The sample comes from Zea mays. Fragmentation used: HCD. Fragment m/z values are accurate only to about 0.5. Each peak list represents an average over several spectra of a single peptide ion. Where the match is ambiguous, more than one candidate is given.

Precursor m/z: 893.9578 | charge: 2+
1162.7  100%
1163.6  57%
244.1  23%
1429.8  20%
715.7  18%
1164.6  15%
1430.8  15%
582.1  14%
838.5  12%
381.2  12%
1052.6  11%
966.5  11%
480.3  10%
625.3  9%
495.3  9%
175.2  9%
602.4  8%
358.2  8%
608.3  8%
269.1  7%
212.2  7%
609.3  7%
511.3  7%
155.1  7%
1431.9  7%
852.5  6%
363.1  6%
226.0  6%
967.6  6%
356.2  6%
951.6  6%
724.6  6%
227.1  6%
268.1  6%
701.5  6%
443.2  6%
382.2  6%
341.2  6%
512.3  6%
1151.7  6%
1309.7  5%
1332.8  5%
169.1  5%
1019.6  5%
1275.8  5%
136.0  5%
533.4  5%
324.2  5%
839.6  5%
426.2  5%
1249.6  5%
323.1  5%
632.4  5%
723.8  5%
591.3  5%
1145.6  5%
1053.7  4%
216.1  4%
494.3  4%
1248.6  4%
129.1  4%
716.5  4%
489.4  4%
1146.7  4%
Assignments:
- 175.2: y1 +R
- 533.4: y5
- 632.4: y6 +V
- 852.5: y8 +GY
- 966.5: y9 +N
- 1162.7: y11 +PV
- 582.1: y11++
- 1275.8: y12 +L
- 1332.8: y13 +G
- 1429.8: y14 +P
- 715.7: y14++
- 244.1: b2 +NE
- 358.2: b3 +N
- 512.3: b5 +PG
- 625.3: b6 +L
- 1145.6: y11-NH3
- 341.2: b3-NH3
- 494.3: b5-H2O
- 495.3: b5-NH3
- 608.3: b6-NH3
- 216.1: a2
- 136.0: immonium Y
- 967.6: y9 13C
- 1146.7: y11-NH3 13C
- 1163.6: y11 13C
- 1430.8: y14 13C
Best hit: NENPGLPVNGYVTSGLR
Assignment confidence: 99%
Not ruled out: none
Calculated monoisotopic mass: 1785.9010 Da; Intensity explained: 60%